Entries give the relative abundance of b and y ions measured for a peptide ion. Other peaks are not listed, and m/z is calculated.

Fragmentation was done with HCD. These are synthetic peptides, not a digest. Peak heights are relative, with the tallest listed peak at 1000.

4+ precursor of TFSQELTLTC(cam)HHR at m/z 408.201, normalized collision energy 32
BEGIN PEAKS
175.119 / 470 y1
225.122 / 110 y3++
249.123 / 420 b2
305.137 / 170 y4++
312.178 / 490 y2
336.155 / 100 b3
355.661 / 720 y5++
412.203 / 510 y6++
449.237 / 440 y3
462.727 / 800 y7++
464.214 / 120 b4
519.269 / 100 y8++
583.790 / 20 y9++
593.257 / 240 b5
609.267 / 500 y4
706.341 / 20 b6
710.315 / 1000 y5
823.399 / 130 y6
924.447 / 50 y7
END PEAKS

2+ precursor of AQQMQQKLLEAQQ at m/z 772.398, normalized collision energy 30
BEGIN PEAKS
147.076 / 579 y1
200.103 / 1000 b2
275.135 / 597 y2
328.162 / 158 b3
459.202 / 123 b4
587.261 / 193 b5
635.335 / 53 b11++
699.364 / 123 b12++
957.536 / 123 y8
1069.582 / 53 b9
1085.595 / 88 y9
1198.625 / 53 b10
1269.662 / 158 b11
1344.694 / 70 y11
1397.721 / 35 b12
END PEAKS

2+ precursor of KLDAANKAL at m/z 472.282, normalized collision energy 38
BEGIN PEAKS
132.102 / 909 y1
203.139 / 728 y2
242.186 / 454 b2
331.234 / 909 y3
357.213 / 546 b3
406.735 / 182 b8++
428.250 / 454 b4
445.277 / 364 y4
499.287 / 1000 b5
516.314 / 364 y5
587.351 / 273 y6
613.330 / 546 b6
702.378 / 546 y7
741.425 / 364 b7
815.462 / 182 y8
END PEAKS

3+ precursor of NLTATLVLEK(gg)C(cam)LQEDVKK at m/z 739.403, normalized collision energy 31
BEGIN PEAKS
147.113 / 110 y1
228.134 / 380 b2
275.208 / 130 y2
329.182 / 90 b3
374.276 / 70 y3
489.303 / 60 y4
618.346 / 140 y5
631.332 / 70 y9++
695.853 / 100 y10++
746.404 / 140 y6
752.395 / 280 y11++
801.930 / 310 y12++
858.472 / 230 y13++
859.488 / 160 y7
908.995 / 370 y14++
944.514 / 400 y15++
995.038 / 1000 y16++
1019.519 / 180 y8
1261.657 / 110 y9
1390.699 / 140 y10
1503.784 / 140 y11
1602.852 / 40 y12
END PEAKS

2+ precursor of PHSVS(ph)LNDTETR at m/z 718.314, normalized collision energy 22
BEGIN PEAKS
175.119 / 60 y1
235.119 / 1000 b2
276.167 / 350 y2
322.151 / 120 b3
421.219 / 150 b4
506.257 / 310 y4
621.284 / 100 y5
701.302 / 140 b6
735.327 / 270 y6
815.345 / 80 b7
848.411 / 270 y7
930.372 / 290 b8
1015.409 / 270 y8
1114.478 / 130 y9
1160.462 / 210 b10
1201.510 / 680 y10
END PEAKS

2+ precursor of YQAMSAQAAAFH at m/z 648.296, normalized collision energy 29
BEGIN PEAKS
156.077 / 470 y1
292.129 / 1000 b2
303.145 / 200 y2
363.166 / 590 b3
374.182 / 200 y3
445.219 / 170 y4
516.257 / 180 y5
644.315 / 110 y6
715.352 / 200 y7
802.384 / 420 y8
933.425 / 330 y9
1004.462 / 900 y10
END PEAKS

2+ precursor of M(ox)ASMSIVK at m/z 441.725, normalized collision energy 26
BEGIN PEAKS
147.113 / 350 y1
219.080 / 390 b2
246.181 / 330 y2
306.112 / 80 b3
332.689 / 30 y6++
359.265 / 70 y3
446.297 / 220 y4
524.184 / 20 b5
577.338 / 220 y5
637.268 / 20 b6
664.370 / 1000 y6
735.407 / 390 y7
END PEAKS

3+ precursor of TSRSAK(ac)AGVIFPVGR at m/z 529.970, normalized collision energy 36
BEGIN PEAKS
175.119 / 140 y1
214.634 / 190 y4++
232.140 / 80 y2
288.169 / 30 y5++
331.209 / 80 y3
337.185 / 110 b6++
372.704 / 60 b7++
401.214 / 160 b8++
428.262 / 1000 y4
450.749 / 70 b9++
503.257 / 40 b5
575.330 / 910 y5
673.363 / 190 b6
688.414 / 800 y6
744.400 / 160 b7
787.482 / 80 y7
801.421 / 790 b8
844.504 / 190 y8
900.490 / 590 b9
915.541 / 60 y9
1013.574 / 130 b10
END PEAKS